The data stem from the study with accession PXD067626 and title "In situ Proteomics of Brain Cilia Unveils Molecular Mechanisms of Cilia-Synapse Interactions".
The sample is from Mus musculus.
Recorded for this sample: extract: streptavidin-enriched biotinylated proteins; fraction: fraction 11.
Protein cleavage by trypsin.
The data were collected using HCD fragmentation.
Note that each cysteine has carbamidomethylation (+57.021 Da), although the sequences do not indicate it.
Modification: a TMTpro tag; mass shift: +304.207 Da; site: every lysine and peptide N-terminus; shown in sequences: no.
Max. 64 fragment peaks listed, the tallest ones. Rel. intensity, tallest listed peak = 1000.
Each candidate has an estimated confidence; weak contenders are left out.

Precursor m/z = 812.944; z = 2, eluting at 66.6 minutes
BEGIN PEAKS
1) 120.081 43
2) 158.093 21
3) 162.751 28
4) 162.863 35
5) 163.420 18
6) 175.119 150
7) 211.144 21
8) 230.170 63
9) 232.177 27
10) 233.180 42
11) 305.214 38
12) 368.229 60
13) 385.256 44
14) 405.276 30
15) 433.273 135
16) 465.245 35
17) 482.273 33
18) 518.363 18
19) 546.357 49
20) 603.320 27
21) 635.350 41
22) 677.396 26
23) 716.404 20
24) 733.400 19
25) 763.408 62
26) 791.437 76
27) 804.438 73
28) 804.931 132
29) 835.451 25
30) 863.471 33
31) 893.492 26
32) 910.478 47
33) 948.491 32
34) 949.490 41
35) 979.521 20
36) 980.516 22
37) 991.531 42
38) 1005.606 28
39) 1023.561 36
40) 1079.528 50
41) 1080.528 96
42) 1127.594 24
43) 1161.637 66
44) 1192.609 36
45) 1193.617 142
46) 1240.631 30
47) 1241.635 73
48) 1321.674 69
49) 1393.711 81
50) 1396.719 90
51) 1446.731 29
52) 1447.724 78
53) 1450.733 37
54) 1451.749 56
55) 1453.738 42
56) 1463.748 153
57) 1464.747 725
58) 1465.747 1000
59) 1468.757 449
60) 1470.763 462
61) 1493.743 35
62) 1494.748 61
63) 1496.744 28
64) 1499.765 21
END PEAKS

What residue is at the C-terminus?
Arginine, symbol R.

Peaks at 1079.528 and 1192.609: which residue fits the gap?
The peaks are 113.081 apart, matching leucine or isoleucine (L/I) with residue mass 113.084.

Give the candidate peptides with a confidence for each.
QIMNTSFNPLR
ID confidence: secure

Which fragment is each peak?
y1 at 175.119, y3 at 385.256, y6 at 733.400, y8 at 948.491, y9 at 1079.528, y10 at 1192.609, b1 at 433.273, b2 at 546.357, b3 at 677.396, b4 at 791.437, b6 at 979.521, b8 at 1240.631, y1-NH3 at 158.093, y3-NH3 at 368.229, y4-NH3 at 482.273, a1 at 405.276, a2 at 518.363, Imm-F at 120.081, intact tag at 305.214, b6 isotope at 980.516

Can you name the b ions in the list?
b1, b2, b3, b4, b6 and b8.